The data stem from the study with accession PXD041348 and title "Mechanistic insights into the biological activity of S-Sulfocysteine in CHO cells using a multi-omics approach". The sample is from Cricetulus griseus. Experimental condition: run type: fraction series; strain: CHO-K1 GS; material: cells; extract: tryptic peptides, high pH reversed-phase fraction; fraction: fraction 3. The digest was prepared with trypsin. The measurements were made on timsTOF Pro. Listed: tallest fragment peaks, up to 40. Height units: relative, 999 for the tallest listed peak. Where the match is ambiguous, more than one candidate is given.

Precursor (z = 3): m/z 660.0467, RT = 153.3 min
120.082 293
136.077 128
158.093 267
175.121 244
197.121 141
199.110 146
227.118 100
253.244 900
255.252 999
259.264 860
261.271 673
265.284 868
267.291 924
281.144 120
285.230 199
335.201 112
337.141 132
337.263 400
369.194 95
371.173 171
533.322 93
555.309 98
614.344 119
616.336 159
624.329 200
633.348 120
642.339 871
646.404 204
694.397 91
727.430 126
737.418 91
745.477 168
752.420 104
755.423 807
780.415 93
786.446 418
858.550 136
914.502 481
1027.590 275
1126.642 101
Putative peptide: [+304.2071]-YSSIPVIQGIVNEVR (confidence 0.99)
Molecular formula: C83[13C]7H149N21[15N]2O26
Calculated mass: 1977.1220 Da
Error: -1.9 ppm
Explained intensity: 35%
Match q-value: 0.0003
Annotated peaks:
- y1, 175.121
- y5, 616.336
- y7, 786.446
- y8, 914.502
- y9, 1027.590
- y10, 1126.642
- b2, 555.309
- b3, 642.339
- b4, 755.423
- y1-NH3, 158.093
- b3-H2O, 624.329
- b4-H2O, 737.418
- a3, 614.344
- a4, 727.430
- Imm-Y, 136.077